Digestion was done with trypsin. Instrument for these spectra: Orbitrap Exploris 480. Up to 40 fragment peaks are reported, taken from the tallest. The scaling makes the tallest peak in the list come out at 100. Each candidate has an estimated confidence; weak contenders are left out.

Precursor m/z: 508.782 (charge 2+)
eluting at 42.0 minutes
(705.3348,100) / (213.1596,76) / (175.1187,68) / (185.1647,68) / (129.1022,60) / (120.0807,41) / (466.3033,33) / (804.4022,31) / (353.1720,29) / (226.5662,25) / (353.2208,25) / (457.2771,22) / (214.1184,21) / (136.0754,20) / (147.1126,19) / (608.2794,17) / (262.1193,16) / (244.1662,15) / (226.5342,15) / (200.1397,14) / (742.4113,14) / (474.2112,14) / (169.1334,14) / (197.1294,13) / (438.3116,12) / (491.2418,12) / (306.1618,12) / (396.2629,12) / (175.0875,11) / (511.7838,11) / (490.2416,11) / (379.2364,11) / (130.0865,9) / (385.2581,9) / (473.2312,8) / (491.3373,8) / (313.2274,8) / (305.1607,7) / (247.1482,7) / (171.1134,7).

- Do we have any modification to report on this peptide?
  No modification to report.

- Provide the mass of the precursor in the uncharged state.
  Result 1015.549 Da; calc: (m/z − 1.00728) × 2.

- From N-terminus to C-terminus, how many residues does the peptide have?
  It contains 9 residues.

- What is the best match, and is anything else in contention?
  VIVPTMNSR
Conf.: 95%

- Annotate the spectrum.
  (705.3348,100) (y6) / (213.1596,76) (b2) / (175.1187,68) (y1) / (185.1647,68) (a2) / (129.1022,60) (none) / (120.0807,41) (none) / (466.3033,33) (none) / (804.4022,31) (y7) / (353.1720,29) (y6^2) / (226.5662,25) (none) / (353.2208,25) (none) / (457.2771,22) (none) / (214.1184,21) (none) / (136.0754,20) (none) / (147.1126,19) (none) / (608.2794,17) (y5) / (262.1193,16) (none) / (244.1662,15) (none) / (226.5342,15) (none) / (200.1397,14) (none) / (742.4113,14) (none) / (474.2112,14) (none) / (169.1334,14) (internal-VP-CO) / (197.1294,13) (internal-VP) / (438.3116,12) (none) / (491.2418,12) (none) / (306.1618,12) (none) / (396.2629,12) (none) / (175.0875,11) (none) / (511.7838,11) (none) / (490.2416,11) (none) / (379.2364,11) (none) / (130.0865,9) (none) / (385.2581,9) (none) / (473.2312,8) (none) / (491.3373,8) (none) / (313.2274,8) (none) / (305.1607,7) (none) / (247.1482,7) (none) / (171.1134,7) (none).